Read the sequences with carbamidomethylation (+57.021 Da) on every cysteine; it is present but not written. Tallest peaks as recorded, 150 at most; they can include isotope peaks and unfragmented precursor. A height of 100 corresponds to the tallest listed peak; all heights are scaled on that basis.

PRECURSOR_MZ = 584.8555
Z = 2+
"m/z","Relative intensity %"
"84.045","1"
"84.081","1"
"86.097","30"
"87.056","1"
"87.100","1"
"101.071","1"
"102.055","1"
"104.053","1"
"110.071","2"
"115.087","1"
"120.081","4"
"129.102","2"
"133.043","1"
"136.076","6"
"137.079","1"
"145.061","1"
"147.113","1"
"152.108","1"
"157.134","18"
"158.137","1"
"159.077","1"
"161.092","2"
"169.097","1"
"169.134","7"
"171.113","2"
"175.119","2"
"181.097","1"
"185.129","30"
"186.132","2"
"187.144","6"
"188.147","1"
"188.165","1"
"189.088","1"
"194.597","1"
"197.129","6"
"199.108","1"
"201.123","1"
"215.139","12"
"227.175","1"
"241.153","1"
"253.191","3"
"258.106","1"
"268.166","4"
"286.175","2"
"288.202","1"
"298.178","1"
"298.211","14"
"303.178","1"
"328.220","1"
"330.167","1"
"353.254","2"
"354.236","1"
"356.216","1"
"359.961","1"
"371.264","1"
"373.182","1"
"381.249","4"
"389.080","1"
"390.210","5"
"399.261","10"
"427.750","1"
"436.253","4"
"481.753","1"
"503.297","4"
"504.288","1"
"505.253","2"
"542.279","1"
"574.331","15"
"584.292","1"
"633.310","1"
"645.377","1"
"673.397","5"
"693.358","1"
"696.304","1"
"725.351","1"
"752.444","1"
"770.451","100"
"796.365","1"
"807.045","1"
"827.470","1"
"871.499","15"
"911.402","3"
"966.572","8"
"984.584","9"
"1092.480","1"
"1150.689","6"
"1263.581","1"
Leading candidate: ALLTPVAISAGR
Posterior probability: 99%
Molecular formula: C52H93N15O15 | Monoisotopic mass: 1167.6976 Da | Error: -0.9 ppm | Intensity explained: 84% | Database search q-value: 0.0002 | Protein: Glutathione reductase (NEMVEDRAFT_v1g164144, A7RYC0) | Residues: 315-326 | Taxon: Nematostella vectensis | Precursor neutral mass: 1167.696 Da
Fragment ions: 86.10 immonium L/I, 87.10 immonium L/I isotope, 157.13 a2, 158.14 a2 isotope, 159.08 internal SA, 169.13 internal PV-CO, 171.11 internal VA, 175.12 y1, 181.10 internal TP-H2O, 185.13 b2, 186.13 b2 isotope, 187.14 internal LT-CO, 188.15 internal LT-CO isotope, 197.13 internal PV, 199.11 internal TP, 201.12 internal IS, 215.14 internal LT, 227.18 internal LL, 268.17 internal PVA, 298.18 internal TPV, 298.21 b3, 303.18 y3, 371.26 a4, 373.18 y4-NH3, 381.25 b4-H2O, 390.21 y4, 399.26 b4, 436.25 y9^2+, 503.30 y5, 574.33 y6, 673.40 y7, 752.44 y8-H2O, 770.45 y8, 871.50 y9, 966.57 y10-H2O, 984.58 y10

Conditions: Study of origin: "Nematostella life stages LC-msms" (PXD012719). The sample comes from Nematostella vectensis. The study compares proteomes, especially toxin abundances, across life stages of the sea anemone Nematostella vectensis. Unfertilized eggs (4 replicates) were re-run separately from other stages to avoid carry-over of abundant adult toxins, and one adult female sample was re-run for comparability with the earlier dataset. Digestion protease: trypsin. The instrument in this experiment was Q Exactive. Multiply charged fragments may be listed at their singly charged m/z, since the data were charge-deconvoluted.